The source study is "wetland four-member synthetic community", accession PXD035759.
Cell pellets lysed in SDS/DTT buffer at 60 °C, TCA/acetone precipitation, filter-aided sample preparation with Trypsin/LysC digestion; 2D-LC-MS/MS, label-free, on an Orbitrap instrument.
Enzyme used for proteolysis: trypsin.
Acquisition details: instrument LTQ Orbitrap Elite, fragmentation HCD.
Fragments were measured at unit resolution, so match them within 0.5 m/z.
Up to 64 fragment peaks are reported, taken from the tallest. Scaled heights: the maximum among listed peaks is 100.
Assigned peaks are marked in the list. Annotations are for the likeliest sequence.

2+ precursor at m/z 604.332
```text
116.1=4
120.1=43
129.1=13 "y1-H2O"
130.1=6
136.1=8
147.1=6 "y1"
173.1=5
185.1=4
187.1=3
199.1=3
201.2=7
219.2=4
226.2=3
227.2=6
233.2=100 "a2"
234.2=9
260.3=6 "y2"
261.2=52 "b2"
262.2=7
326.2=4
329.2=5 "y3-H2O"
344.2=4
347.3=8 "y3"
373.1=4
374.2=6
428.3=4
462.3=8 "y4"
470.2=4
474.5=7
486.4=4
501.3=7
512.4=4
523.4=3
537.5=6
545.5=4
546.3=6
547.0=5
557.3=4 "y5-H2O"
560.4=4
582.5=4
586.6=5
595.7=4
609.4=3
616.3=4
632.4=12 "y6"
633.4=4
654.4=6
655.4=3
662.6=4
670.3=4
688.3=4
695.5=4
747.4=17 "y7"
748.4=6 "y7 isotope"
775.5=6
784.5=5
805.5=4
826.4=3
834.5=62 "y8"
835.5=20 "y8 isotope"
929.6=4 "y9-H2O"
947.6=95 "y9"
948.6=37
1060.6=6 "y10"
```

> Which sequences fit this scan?
1. FIISDGIDSIK, probability 0.99

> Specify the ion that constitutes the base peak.
m/z 233.2 is assigned as a2, that is, the first 2 residues (FI), charge 1+, minus CO.

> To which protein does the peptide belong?
Lipoprotein (Ccel_1563, B8I2C2, Ruminiclostridium cellulolyticum), residues 81 to 91.

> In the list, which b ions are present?
b2.

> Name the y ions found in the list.
y1, y2, y3, y4, y6, y7, y8, y9 and y10.